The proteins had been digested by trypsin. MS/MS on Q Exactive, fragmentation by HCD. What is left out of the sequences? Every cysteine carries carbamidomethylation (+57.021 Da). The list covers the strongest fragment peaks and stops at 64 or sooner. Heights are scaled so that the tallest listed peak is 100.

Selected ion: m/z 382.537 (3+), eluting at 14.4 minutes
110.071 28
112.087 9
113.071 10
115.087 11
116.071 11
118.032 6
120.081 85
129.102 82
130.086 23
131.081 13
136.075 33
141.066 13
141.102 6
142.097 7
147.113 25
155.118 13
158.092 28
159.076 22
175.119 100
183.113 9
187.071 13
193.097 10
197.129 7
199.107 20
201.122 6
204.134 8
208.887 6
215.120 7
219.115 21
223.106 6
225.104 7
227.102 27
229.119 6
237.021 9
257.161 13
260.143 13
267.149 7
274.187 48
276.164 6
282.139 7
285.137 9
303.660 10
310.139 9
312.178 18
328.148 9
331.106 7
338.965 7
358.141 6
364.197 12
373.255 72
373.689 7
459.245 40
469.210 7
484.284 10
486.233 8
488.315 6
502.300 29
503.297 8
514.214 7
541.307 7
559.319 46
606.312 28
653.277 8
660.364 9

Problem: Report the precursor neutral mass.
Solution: 1144.589 Da; that is (m/z − 1.00728) times 3.

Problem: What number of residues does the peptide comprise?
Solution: It contains 10 residues.

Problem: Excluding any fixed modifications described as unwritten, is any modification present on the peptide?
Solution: Modifications to report: none.

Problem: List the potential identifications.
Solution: KMPETGEVVR (0.99)

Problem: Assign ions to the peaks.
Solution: 112.087 is immonium R-NH3, 158.092 is y(1)-NH3, 175.119 is y(1), 257.161 is y(2)-NH3, 260.143 is b(2), 274.187 is y(2), 285.137 is b(5)-H2O++, 310.139 is internal PET-H2O, 328.148 is internal PET, 358.141 is internal MPE, 373.255 is y(3), 469.210 is b(4)-NH3, 484.284 is y(4)-H2O, 486.233 is b(4), 502.300 is y(4), 514.214 is internal PETGE, 541.307 is y(5)-H2O, 559.319 is y(5), 660.364 is y(6)